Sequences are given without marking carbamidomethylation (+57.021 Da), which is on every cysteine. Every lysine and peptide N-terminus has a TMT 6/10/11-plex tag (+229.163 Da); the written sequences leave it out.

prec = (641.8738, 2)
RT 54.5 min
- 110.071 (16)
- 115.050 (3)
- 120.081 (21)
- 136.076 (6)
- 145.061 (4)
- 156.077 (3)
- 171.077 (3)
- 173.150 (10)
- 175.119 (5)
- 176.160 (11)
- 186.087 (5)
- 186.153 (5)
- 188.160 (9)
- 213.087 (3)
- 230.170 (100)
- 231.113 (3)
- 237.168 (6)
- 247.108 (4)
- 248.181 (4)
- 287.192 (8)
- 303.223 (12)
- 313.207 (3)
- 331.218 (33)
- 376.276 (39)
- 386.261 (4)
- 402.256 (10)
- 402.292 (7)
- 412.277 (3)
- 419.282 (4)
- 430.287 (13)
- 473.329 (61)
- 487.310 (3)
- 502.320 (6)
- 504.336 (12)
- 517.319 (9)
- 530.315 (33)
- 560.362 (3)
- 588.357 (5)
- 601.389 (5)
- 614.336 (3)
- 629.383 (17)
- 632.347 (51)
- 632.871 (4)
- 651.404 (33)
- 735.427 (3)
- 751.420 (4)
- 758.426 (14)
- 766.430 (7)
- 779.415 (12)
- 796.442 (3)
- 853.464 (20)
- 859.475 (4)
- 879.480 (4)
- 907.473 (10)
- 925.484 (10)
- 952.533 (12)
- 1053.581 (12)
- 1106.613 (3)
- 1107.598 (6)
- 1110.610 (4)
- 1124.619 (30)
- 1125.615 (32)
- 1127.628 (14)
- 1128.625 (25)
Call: TVSDFQK
Confidence in the match: secure, 99%
Lower-ranked matches: n/a
Formula: C52[13C]8H97N11[15N]2O17 | Calculated monoisotopic mass: 1281.7334 Da | Precursor error: -0.3 ppm | Explained intensity: 50% | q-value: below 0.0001 | From protein: FI20020p1 (Nt5c, A1Z7V9) | Taxon: Drosophila melanogaster | Stretches of unproven order: none
Matched peaks:
- 110.071 (16) n/a
- 115.050 (3) n/a
- 120.081 (21) imm. F
- 136.076 (6) n/a
- 145.061 (4) n/a
- 156.077 (3) n/a
- 171.077 (3) n/a
- 173.150 (10) n/a
- 175.119 (5) n/a
- 176.160 (11) n/a
- 186.087 (5) n/a
- 186.153 (5) n/a
- 188.160 (9) n/a
- 213.087 (3) n/a
- 230.170 (100) whole tag
- 231.113 (3) n/a
- 237.168 (6) n/a
- 247.108 (4) n/a
- 248.181 (4) n/a
- 287.192 (8) n/a
- 303.223 (12) a1
- 313.207 (3) n/a
- 331.218 (33) b1
- 376.276 (39) y1
- 386.261 (4) n/a
- 402.256 (10) n/a
- 402.292 (7) a2
- 412.277 (3) b2-H2O
- 419.282 (4) n/a
- 430.287 (13) b2
- 473.329 (61) n/a
- 487.310 (3) y2-NH3
- 502.320 (6) n/a
- 504.336 (12) y2
- 517.319 (9) b3
- 530.315 (33) n/a
- 560.362 (3) n/a
- 588.357 (5) n/a
- 601.389 (5) n/a
- 614.336 (3) b4-H2O
- 629.383 (17) n/a
- 632.347 (51) b4
- 632.871 (4) prec-H2O 2+
- 651.404 (33) y3
- 735.427 (3) n/a
- 751.420 (4) a5
- 758.426 (14) n/a
- 766.430 (7) y4
- 779.415 (12) b5
- 796.442 (3) n/a
- 853.464 (20) y5
- 859.475 (4) n/a
- 879.480 (4) a6
- 907.473 (10) b6
- 925.484 (10) n/a
- 952.533 (12) y6
- 1053.581 (12) n/a
- 1106.613 (3) n/a
- 1107.598 (6) n/a
- 1110.610 (4) n/a
- 1124.619 (30) n/a
- 1125.615 (32) n/a
- 1127.628 (14) n/a
- 1128.625 (25) n/a

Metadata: Species of origin: Drosophila melanogaster. Sample details: extract: iPOND streptavidin pull-down of EdU-labelled nascent chromatin; multiplexed conditions: EdU pulse and thymidine chase replicates. Proteins were cut into peptides with trypsin. Fragmented using HCD.